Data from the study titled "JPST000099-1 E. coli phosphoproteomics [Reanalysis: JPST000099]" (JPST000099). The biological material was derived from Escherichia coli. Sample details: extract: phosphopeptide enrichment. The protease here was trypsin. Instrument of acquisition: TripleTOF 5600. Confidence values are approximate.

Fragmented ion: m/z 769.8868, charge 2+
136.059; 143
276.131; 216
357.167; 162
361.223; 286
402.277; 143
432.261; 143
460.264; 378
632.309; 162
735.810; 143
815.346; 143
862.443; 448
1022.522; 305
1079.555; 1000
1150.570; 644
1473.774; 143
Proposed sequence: FGAIAGC[+57.0215]MVTEGVVK
Chance of being right: 0.90
Molecular formula: C67H111N17O20S2; Intensity explained: 34%; Bonds covered: 4 of 14; Source protein: Translation initiation factor IF-2 (infB, P0A706); Taxon: Escherichia coli; Neutral mass: 1537.759 Da
What each peak is: b3 276.131, y4 402.277, a5 432.261, b5 460.264, y11 1150.570